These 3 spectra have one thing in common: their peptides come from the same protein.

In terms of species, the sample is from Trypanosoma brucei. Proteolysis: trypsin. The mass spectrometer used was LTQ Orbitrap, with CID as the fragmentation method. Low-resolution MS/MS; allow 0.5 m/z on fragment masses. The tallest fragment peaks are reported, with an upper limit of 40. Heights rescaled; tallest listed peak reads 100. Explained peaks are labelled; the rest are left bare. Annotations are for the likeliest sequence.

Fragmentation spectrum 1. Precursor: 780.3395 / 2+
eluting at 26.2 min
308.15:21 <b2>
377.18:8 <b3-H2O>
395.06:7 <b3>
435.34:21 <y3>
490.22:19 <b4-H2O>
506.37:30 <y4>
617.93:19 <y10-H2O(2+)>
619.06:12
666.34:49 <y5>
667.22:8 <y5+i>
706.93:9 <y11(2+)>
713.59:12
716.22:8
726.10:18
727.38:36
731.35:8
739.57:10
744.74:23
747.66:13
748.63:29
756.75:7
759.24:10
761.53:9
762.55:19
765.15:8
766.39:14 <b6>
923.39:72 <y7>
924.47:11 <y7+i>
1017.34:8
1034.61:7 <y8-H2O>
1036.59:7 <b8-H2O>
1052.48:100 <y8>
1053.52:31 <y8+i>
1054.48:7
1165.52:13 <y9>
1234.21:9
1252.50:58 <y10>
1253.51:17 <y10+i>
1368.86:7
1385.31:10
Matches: {"FC(cam)SIEEQC(cam)AM(ox)LR": "99%"}

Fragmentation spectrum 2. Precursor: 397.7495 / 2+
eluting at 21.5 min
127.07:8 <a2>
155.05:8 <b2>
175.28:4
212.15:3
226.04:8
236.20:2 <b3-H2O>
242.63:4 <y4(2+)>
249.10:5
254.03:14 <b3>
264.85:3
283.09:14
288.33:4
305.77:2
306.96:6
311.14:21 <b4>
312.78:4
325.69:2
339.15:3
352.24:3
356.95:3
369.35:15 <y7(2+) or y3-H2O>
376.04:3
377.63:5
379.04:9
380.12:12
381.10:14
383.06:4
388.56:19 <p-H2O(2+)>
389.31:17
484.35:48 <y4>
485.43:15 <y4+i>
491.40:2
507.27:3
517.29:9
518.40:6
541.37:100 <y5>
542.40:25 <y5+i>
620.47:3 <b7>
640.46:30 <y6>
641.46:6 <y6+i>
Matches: {"GPVGPIVR": "99%"}

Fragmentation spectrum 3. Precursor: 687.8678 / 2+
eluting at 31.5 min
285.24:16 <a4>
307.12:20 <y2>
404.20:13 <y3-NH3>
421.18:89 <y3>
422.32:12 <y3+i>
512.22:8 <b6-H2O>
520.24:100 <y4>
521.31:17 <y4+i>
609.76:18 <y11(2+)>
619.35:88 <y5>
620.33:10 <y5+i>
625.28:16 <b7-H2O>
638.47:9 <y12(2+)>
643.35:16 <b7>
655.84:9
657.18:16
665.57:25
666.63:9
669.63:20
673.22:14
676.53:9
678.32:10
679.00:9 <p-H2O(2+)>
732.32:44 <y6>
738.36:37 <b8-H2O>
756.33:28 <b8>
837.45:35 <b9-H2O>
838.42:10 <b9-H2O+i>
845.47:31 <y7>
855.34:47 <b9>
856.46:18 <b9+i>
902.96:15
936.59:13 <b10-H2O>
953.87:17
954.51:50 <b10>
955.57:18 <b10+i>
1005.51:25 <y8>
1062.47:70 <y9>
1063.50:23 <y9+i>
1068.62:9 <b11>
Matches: {"VGGVGC(cam)LLVVNC(cam)K": "99%"}

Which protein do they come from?
Inosine-5'-monophosphate dehydrogenase (Tb05.1P6.110, Q57ZS7).

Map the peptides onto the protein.
FCSIEEQCAMLR (78-89), VGGVGCLLVVNCK (124-136), GPVGPIVR (438-445).

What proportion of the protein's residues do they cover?
Coverage: 33 of 491 residues, 7%.